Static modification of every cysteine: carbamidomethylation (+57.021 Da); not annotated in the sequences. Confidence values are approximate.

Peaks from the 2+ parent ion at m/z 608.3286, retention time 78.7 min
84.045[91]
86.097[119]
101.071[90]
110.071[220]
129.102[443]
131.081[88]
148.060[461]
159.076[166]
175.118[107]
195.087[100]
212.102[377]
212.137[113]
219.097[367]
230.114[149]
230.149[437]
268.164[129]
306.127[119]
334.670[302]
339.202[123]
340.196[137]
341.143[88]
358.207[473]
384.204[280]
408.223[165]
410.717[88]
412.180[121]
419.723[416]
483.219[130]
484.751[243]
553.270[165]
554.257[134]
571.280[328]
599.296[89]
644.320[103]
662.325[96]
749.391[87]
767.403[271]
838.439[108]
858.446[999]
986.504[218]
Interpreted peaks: {"175.118": "y1", "662.325": "y6", "858.446": "y8", "986.504": "y9", "230.149": "b2", "358.207": "b3", "644.320": "y6-H2O", "484.751": "y9-H2O(2+)", "212.137": "b2-H2O", "340.196": "b3-H2O", "84.045": "Imm-E-H2O", "101.071": "Imm-Q"}
Candidate peptides:
#1 TKQPVEMVAGR (90%)
Modifications: none
Formula: C51H90N16O16S
Precursor error: -1.2 ppm
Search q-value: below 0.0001
Observed mass: 1214.643 Da
Order taken from the database: T1-K2, P4-V5, E6-G10

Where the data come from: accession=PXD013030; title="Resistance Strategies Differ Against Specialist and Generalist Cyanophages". Experimental condition: organism: Synechococcus; treatment: cyanophage infection. Proteolytic enzyme: trypsin. Which instrument and fragmentation? Q Exactive and HCD.